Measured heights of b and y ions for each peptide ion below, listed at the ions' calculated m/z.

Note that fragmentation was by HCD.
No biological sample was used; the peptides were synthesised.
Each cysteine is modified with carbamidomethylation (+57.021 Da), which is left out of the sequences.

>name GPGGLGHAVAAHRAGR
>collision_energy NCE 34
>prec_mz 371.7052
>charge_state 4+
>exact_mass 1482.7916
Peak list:
155.081 [18](b2)  175.119 [35](y1)  212.103 [10](b3)  303.178 [9](y3)  349.197 [28](y10+++)
368.204 [16](y11+++)  369.710 [20](y7++)  419.244 [45](y8++)  443.913 [16](y14+++)  454.762 [100](y9++)
523.292 [23](y10++)  551.802 [34](y11++)  665.366 [6](y14++)
END

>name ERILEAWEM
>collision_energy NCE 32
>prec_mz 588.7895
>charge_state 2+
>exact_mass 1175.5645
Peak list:
150.058 [52](y1)  279.101 [8](y2)  286.151 [5](b2)  399.235 [3](b3)  449.743 [2](b7++)
465.180 [2](y3)  512.319 [16](b4)  514.264 [4](b8++)  641.362 [45](b5)  712.399 [92](b6)
898.478 [100](b7)  1027.521 [47](b8)
END

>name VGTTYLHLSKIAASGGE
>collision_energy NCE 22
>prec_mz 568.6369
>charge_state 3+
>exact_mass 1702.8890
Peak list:
148.060 [39](y1)  157.097 [19](b2)  205.082 [5](y2)  258.145 [4](b3)  262.103 [2](y3)
386.703 [3](b7++)  420.173 [3](y5)  535.285 [5](y11++)  591.828 [5](y12++)  673.359 [11](y13++)
721.904 [8](b14++)  723.883 [19](y14++)  732.389 [11](y8)  774.407 [56](y15++)  778.925 [15](b16++)
802.918 [100](y16++)  819.421 [6](y9)
END

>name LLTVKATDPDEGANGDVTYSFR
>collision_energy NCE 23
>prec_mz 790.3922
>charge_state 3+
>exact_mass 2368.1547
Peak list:
175.119 [16](y1)  227.175 [41](b2)  322.187 [12](y2)  328.223 [11](b3)  409.219 [29](y3)
527.793 [9](b10++)  529.749 [10](y9++)  555.386 [7](b5)  572.283 [44](y4)  592.314 [16](b11++)
593.778 [8](y11++)  620.825 [42](b12++)  626.424 [8](b6)  656.343 [23](b13++)  658.299 [8](y12++)
673.330 [100](y5)  713.365 [9](b14++)  727.471 [18](b7)  741.875 [15](b15++)  764.339 [34](y14++)
772.399 [72](y6)  799.389 [17](b16++)  842.498 [59](b8)  848.923 [10](b17++)  887.426 [25](y7)
899.447 [10](b18++)  944.447 [98](y8)  1054.578 [23](b10)  1058.490 [76](y9)  1072.000 [38](y20++)
1129.527 [14](y10)  1183.620 [21](b11)  1186.549 [24](y11)  1240.642 [14](b12)  1311.679 [18](b13)
END

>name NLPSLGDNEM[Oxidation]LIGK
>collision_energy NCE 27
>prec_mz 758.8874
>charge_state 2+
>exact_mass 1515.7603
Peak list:
147.113 [1](y1)  204.134 [11](y2)  228.134 [9](b2)  317.218 [3](y3)  325.187 [2](b3)
412.219 [1](b4)  430.302 [1](y4)  525.303 [1](b5)  553.282 [2](y10++)  577.338 [1](y5)
582.325 [1](b6)  596.798 [1](y11++)  645.324 [100](y12++)  701.866 [2](y13++)  706.380 [1](y6)
820.423 [3](y7)  935.450 [2](y8)  940.437 [1](b9)  992.472 [13](y9)  1105.556 [5](y10)
1192.588 [4](y11)  1200.557 [1](b11)  1289.641 [20](y12)  1313.641 [1](b12)
END

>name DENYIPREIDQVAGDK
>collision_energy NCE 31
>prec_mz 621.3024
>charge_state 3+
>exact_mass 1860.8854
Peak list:
147.113 [6](y1)  245.077 [27](b2)  262.140 [3](y2)  319.161 [9](y3)  359.120 [15](b3)
390.198 [12](y4)  489.267 [4](y5)  522.183 [7](b4)  565.794 [3](y10++)  614.320 [100](y11++)
617.325 [7](y6)  635.267 [1](b5)  670.862 [42](y12++)  732.352 [4](y7)  752.394 [39](y13++)
809.415 [71](y14++)  845.436 [1](y8)  974.479 [2](y9)  1017.464 [1](b8)  1130.548 [1](b9)
1130.580 [1](y10)  1227.633 [3](y11)  1472.702 [1](b12)
END

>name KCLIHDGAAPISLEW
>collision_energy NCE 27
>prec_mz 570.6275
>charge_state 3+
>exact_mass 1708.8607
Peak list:
205.097 [100](y1)  334.140 [14](y2)  402.217 [1](b3)  447.224 [1](y3)  448.226 [2](b8++)
483.745 [26](b9++)  515.301 [6](b4)  532.271 [25](b10++)  534.256 [1](y4)  588.813 [41](b11++)
632.329 [81](b12++)  652.360 [7](b5)  688.871 [40](b13++)  744.393 [8](y6)  753.393 [75](b14++)
767.387 [3](b6)  895.445 [2](b8)  966.483 [19](b9)  1176.619 [4](b11)  1263.651 [2](b12)
END

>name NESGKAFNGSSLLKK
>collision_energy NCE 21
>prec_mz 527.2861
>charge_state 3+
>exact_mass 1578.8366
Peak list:
147.113 [2](y1)  244.093 [24](b2)  331.125 [2](b3)  338.224 [1](y6++)  366.734 [1](y7++)
423.756 [1](y8++)  453.209 [2](b9++)  497.290 [1](y9++)  532.809 [5](y10++)  588.408 [2](y5)
625.367 [11](y12++)  653.325 [46](b13++)  668.883 [100](y13++)  732.461 [2](y7)  733.404 [9](y14++)
846.504 [2](y8)
END

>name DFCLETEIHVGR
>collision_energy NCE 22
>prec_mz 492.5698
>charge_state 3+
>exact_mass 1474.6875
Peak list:
175.119 [1](y1)  232.140 [4](y2)  263.103 [14](b2)  291.180 [3](y5++)  331.209 [3](y3)
355.701 [2](y6++)  406.225 [14](y7++)  423.133 [13](b3)  468.268 [7](y4)  470.746 [27](y8++)
527.288 [57](y9++)  536.217 [1](b4)  581.352 [4](y5)  607.303 [100](y10++)  665.260 [1](b5)
710.394 [3](y6)  811.442 [6](y7)  940.485 [5](y8)
END